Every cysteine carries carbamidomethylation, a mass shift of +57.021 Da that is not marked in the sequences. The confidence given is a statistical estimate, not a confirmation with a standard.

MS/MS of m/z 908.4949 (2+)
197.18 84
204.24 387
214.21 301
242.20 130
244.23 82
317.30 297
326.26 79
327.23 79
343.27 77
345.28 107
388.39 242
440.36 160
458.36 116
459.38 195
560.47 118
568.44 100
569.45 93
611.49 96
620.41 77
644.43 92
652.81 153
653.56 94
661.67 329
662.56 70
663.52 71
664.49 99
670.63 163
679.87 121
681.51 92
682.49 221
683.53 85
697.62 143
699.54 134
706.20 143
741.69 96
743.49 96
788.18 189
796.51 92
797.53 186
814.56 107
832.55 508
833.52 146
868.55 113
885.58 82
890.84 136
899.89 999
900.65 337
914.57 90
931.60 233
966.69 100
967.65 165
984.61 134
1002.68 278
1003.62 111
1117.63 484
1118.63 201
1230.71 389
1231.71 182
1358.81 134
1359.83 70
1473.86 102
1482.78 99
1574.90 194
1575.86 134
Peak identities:
y2	204.24
y3	317.30
y4	388.39
y5	459.38
y6	560.47
y7	661.67
y9	832.55
y10	931.60
y11	1002.68
y12	1117.63
y13	1230.71
y14	1358.81
y15	1473.86
y16	1574.90
y16++	788.18
b2	242.20
b3	343.27
b4	458.36
b6	699.54
b7	814.56
b8	885.58
b9	984.61
y7-NH3	644.43
y10-NH3	914.57
b3-NH3	326.26
b4-H2O	440.36
b5-H2O	568.44
b6-H2O	681.51
b6-NH3	682.49
b7-H2O	796.51
b7-NH3	797.53
b8-NH3	868.55
b9-H2O	966.69
b9-NH3	967.65
b15-NH3	1482.78
a2	214.21
prec-H2O++	899.89
y7 isotope	662.56
b6-NH3 isotope	683.53
y9 isotope	833.52
y11 isotope	1003.62
y12 isotope	1118.63
y13 isotope	1231.71
y14 isotope	1359.83
y16 isotope	1575.86
ID: QITDKLDAVGNTTAAIGK
Reliability: 99%
Precursor mass error: +0.8 ppm
Backbone bonds with an ion: 14 of 17
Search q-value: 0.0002
Precursor neutral mass: 1814.975 Da
Residues the ladder does not order: Q1-I2, G10-N11, G17-K18

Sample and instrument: Experimental condition: organism: enrichment culture (Acetobacterium wieringae and Comamonas sp.); material: cells; medium: H2/bicarbonate minimal medium; treatment: isoprene; time: 10 days. Proteins were digested with trypsin. The peptide ions were fragmented by HCD; the mass spectrometer was Orbitrap Fusion Lumos. Fragment masses are of low resolution, good to about 0.5 m/z.